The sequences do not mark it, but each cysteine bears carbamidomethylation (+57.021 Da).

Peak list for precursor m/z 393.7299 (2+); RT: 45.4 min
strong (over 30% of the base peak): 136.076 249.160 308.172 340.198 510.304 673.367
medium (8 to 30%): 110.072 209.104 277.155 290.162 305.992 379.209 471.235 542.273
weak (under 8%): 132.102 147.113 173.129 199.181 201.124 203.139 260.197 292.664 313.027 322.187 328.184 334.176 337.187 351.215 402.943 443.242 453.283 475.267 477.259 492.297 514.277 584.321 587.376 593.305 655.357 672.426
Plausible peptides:
#1 IYGIHAL: highly likely
Formula: C38H59N9O9; Monoisotopic mass: 785.4436 Da; Explained intensity: 86%; Bond coverage: 6 of 6; Stretches of unproven order: none
Interpreted peaks:
Imm-H	110.07
y(1)	132.10
Imm-Y	136.08
y(2)	203.14
internal-HA	209.10
a(2)	249.16
b(2)	277.16
b(5)^2	292.66
internal-GIH	308.17
y(3)-18	322.19
b(6)^2	328.18
b(3)	334.18
y(6)^2	337.19
y(3)	340.20
internal-GIHA	379.21
y(4)	453.28
internal-YGIH	471.24
y(5)	510.30
b(5)	584.32
b(6)	655.36
y(6)	673.37

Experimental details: The analysed material came from Homo sapiens. Ion dissociation was performed by HCD.